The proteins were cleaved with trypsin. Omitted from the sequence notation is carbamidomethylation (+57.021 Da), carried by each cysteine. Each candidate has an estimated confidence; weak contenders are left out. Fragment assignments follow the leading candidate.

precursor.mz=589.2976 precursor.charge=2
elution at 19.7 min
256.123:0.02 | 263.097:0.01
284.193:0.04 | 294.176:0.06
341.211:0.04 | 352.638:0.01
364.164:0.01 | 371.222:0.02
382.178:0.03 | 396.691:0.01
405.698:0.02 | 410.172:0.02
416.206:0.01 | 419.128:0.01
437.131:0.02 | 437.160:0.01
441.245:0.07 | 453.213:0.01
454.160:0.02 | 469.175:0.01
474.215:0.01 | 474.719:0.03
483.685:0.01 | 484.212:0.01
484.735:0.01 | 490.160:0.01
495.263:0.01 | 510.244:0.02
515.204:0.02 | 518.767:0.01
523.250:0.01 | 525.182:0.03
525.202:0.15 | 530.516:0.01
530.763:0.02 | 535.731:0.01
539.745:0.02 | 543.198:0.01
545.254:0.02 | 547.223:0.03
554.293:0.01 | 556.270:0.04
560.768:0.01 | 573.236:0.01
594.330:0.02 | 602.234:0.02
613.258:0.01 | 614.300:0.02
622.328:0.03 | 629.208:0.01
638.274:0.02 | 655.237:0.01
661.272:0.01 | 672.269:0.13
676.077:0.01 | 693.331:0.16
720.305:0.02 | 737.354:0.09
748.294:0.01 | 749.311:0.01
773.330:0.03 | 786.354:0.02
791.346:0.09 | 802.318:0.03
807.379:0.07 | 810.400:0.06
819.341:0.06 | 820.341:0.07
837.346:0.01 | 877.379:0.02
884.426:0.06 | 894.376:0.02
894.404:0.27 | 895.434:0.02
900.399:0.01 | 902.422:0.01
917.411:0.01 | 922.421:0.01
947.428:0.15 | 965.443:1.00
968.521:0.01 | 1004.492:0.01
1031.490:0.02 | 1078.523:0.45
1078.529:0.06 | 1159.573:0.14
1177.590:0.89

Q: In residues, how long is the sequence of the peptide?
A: 10 amino acid residues.

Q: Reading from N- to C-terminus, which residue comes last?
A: K = lysine.

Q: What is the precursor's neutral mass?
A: 1176.581 Da, found by subtracting 1.00728 from the m/z and multiplying the difference by 2.

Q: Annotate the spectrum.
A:
284.193 → b3+
294.176 → y2+
371.222 → b4+
410.172 → int. ASNH
441.245 → y3+
474.215 → y8-H2O++
474.719 → y8-NH3++
530.763 → y9-H2O++
547.223 → int. HDFF
556.270 → y4+
594.330 → a6+
622.328 → b6+
693.331 → y5+
737.354 → b7+
807.379 → y6+
877.379 → y7-NH3+
884.426 → b8+
894.404 → y7+
947.428 → y8-H2O+
965.443 → y8+
1031.490 → b9+
1078.529 → y9+
1177.590 → precursor+

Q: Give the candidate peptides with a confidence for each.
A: VIASNHDFFK - 0.99